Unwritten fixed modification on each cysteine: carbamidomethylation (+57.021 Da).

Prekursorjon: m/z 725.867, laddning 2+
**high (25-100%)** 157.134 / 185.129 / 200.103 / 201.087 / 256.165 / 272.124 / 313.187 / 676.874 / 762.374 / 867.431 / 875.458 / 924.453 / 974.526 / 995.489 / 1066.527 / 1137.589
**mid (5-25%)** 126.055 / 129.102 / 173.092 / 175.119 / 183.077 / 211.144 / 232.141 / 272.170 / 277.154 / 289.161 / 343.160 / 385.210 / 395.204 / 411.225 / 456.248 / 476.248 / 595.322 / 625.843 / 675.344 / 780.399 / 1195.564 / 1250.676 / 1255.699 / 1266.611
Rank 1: ALAEAAGSGQSLYGR
Match confidence: 99%
Modified residues: none
Formula: C61H99N19O22
Protein: Uncharacterized protein (MXAN_3280, Q1D794)
Observed mass: 1449.719 Da
Order taken from the database: A1-L2, G9-Q10, S11-L12
Labelled peaks: 175.119 is y1, 232.141 is y2, 395.204 is y3, 595.322 is y5, 780.399 is y7, 867.431 is y8, 924.453 is y9, 995.489 is y10, 1066.527 is y11, 1195.564 is y12, 1266.611 is y13, 185.129 is b2, 256.165 is b3, 385.210 is b4, 456.248 is b5, 157.134 is a2, 173.092 is internal AE-28, 183.077 is internal AE-18, 200.103 is internal AAG, 201.087 is internal AE, 272.124 is internal AEA, 277.154 is internal LY, 343.160 is internal AEAA

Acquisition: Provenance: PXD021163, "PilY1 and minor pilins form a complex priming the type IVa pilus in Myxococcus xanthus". The sample under study is from Myxococcus xanthus DK 1622. Experimental condition: strain: DK1622 derivative. Digestion of the proteins employed trypsin. MS used: Q Exactive.